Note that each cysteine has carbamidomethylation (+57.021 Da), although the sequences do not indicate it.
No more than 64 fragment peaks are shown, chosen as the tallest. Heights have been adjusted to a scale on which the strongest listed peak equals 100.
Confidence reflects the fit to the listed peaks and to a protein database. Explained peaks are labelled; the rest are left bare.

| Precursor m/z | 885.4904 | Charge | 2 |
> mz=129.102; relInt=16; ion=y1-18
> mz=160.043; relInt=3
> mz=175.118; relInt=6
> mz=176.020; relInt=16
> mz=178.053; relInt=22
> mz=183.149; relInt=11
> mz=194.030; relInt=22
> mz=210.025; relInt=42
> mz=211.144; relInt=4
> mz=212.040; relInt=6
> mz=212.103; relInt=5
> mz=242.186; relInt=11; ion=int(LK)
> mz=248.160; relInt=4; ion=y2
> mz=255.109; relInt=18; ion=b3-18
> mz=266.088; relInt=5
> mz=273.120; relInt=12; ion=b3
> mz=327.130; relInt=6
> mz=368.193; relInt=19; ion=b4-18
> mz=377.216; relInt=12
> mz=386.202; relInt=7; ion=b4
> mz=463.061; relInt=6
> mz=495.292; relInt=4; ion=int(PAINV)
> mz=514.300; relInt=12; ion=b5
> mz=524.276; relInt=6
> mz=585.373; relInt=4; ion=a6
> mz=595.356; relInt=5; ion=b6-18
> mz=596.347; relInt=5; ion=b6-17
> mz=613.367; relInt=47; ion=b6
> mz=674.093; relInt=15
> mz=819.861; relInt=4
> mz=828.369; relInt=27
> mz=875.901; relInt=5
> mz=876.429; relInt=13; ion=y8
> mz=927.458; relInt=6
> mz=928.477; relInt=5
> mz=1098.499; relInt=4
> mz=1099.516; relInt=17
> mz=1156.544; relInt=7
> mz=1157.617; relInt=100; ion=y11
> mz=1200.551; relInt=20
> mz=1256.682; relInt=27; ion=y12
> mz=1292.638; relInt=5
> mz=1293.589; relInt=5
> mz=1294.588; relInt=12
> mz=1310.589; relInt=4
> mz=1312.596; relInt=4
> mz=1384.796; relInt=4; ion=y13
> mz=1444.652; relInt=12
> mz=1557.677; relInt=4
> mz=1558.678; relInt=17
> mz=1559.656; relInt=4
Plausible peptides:
1) NGTLKVPAINVNDSVTK (90%)
Calculated monoisotopic mass: 1768.9683 Da | Mass error: -1.2 ppm | Matched intensity: 47% | Bond coverage: 6 of 16 | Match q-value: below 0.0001 | Protein: Adenosylhomocysteinase (ahcY, Q9I685) | Observed mass: 1768.966 Da | Order not shown by the fragments: N1-T3, P7-I9, N10-V15, T16-K17

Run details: Sampled organism(s): Pseudomonas aeruginosa PAO1. The sample: strain: PAO1; material: cell lysate; medium: iron-starvation medium. Protein digestion was performed with trypsin. Acquisition instrument: Q Exactive.